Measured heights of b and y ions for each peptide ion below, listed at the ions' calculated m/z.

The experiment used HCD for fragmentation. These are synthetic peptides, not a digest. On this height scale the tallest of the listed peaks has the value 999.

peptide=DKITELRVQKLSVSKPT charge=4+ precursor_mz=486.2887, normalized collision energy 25
120.066 213 y1
217.118 153 y2
244.129 153 b2
357.213 66 b3
432.245 72 y4
442.270 73 b11+++
452.617 174 y12+++
471.280 50 b12+++
529.314 260 y14+++
531.314 81 y5
567.009 999 y15+++
587.304 33 b5
606.359 95 b10++
608.363 114 b16+++
618.346 155 y6
742.943 34 y13++

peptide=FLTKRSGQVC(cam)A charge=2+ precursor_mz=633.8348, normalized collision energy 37
250.086 765 y2
261.160 297 b2
503.759 72 y9++
509.296 118 b9++
560.301 56 y10++
646.404 70 b5
777.367 249 y7
790.457 59 b7
905.462 233 y8
918.516 479 b8
1006.510 999 y9
1017.584 241 b9
1119.594 123 y10

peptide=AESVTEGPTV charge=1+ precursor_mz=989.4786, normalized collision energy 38
118.086 53 y1
201.087 965 b2
219.134 409 y2
288.119 999 b3
316.187 802 y3
373.208 253 y4
387.187 76 b4
488.235 71 b5
502.251 22 y5
603.298 26 y6
674.299 10 b7

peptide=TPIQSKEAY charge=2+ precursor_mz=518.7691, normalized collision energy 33
182.081 502 y1
199.108 378 b2
253.118 178 y2
312.192 140 b3
328.192 16 b6++
363.177 10 y6++
382.161 27 y3
392.714 41 b7++
419.719 78 y7++
428.232 127 b8++
440.250 116 b4
468.245 999 y8++
510.256 205 y4
597.288 462 y5
655.377 75 b6
725.346 599 y6
784.420 103 b7
838.430 398 y7
855.457 131 b8
935.483 84 y8

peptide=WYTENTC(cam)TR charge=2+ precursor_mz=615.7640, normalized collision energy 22
175.119 28 y1
276.167 25 y2
350.150 275 b2
436.197 67 y3
441.193 37 y7++
451.198 71 b3
522.724 33 y8++
537.245 68 y4
580.240 24 b4
651.288 146 y5
694.283 15 b5
780.331 170 y6
881.378 999 y7
1044.442 168 y8

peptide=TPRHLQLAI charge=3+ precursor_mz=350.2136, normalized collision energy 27
132.102 237 y1
203.139 19 y2
246.638 15 b4++
303.180 59 b5++
367.209 999 b6++
423.751 279 b7++
459.269 53 b8++
492.268 122 b4
605.352 256 b5
733.410 188 b6

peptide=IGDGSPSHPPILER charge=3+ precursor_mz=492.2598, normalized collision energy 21
171.113 98 b2
175.119 6 y1
286.140 38 b3
343.161 9 b4
362.721 68 y6++
376.172 13 b8++
417.246 2 y3
424.698 2 b9++
430.193 16 b5
431.251 9 y7++
474.767 4 y8++
523.293 149 y9++
566.809 43 y10++
586.309 14 b12++
595.320 149 y11++
627.382 10 y5
650.830 2 b13++
652.833 427 y12++
681.344 999 y13++
724.435 50 y6
751.337 25 b8
861.494 3 y7
948.526 1 y8
1045.579 2 y9

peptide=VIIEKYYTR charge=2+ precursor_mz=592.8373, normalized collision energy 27
175.119 50 y1
213.160 519 b2
276.167 31 y2
326.244 114 b3
365.698 66 y5++
430.219 66 y6++
439.230 103 y3
455.286 73 b4
486.761 999 y7++
543.303 398 y8++
583.381 17 b5
602.293 435 y4
730.388 357 y5
746.445 33 b6
859.431 572 y6
909.508 18 b7
972.515 871 y7
1010.556 8 b8
1085.599 36 y8

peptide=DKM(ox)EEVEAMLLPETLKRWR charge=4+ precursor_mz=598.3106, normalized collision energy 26
175.119 8 y1
244.129 9 b2
325.129 21 b5++
362.545 75 y8+++
374.663 31 b6++
391.165 4 b3
400.240 38 y9+++
430.267 16 y6++
437.935 29 y10+++
439.184 105 b7++
474.703 176 b8++
481.615 69 y11+++
494.788 10 y7++
505.294 49 y12+++
517.299 5 y3
520.207 12 b4
540.223 80 b9++
543.314 999 y8++
548.308 12 y13+++
581.331 12 y14+++
596.765 86 b10++
599.856 583 y9++
649.250 125 b5
653.307 19 b11++
656.398 744 y10++
716.371 6 y17+++
721.919 411 y11++
748.318 75 b6
757.437 381 y12++
821.958 137 y13++
871.493 10 y14++
877.361 77 b7
948.398 135 b8
1079.438 71 b9
1192.522 32 b10

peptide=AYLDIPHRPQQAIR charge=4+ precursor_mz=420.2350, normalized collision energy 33
175.119 75 y1
235.108 34 b2
288.203 6 y2
335.862 35 y8+++
356.709 6 y6++
359.240 9 y3
368.212 170 y9+++
405.907 13 y10+++
434.759 54 y7++
463.219 4 b4
481.944 10 y12+++
487.299 7 y4
503.289 175 y8++
551.815 999 y9++
608.357 234 y10++
615.357 3 y5
665.871 250 y11++
712.410 92 y6
722.413 40 y12++

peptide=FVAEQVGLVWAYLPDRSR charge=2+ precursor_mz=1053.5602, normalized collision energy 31
175.119 251 y1
247.144 211 b2
262.151 153 y2
318.181 145 b3
418.252 999 y3
447.224 150 b4
575.282 235 b5
630.332 192 y5
674.351 174 b6
716.888 90 y12++
731.372 62 b7
743.416 90 y6
766.423 109 y13++
830.452 458 y14++
844.456 202 b8
894.973 97 y15++
906.479 105 y7
930.492 239 y16++
943.525 222 b9
977.516 98 y8
980.026 65 y17++
1163.596 184 y9
1262.664 73 y10

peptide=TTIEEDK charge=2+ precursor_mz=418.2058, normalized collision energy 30
147.113 401 y1
203.103 393 b2
262.140 388 y2
317.158 19 y5++
391.182 210 y3
520.225 561 y4
633.309 999 y5
734.357 280 y6

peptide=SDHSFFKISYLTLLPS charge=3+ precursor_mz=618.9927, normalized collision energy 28
106.050 2 y1
203.103 999 y2
316.187 25 y3
340.125 23 b3
425.198 3 b7++
427.157 18 b4
481.740 8 b8++
525.256 3 b9++
574.226 21 b5
606.788 17 b10++
663.330 52 b11++
713.854 160 b12++
721.294 47 b6
770.396 165 b13++
826.938 56 b14++
849.389 27 b7
962.473 39 b8
1049.505 8 b9
1212.568 7 b10
1325.652 12 b11
1426.700 7 b12
1539.784 6 b13

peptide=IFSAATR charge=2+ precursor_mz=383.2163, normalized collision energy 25
175.119 25 y1
209.624 1 y4++
253.140 3 y5++
261.160 126 b2
276.167 9 y2
326.674 14 y6++
347.204 43 y3
348.192 9 b3
418.241 78 y4
505.273 999 y5
652.341 318 y6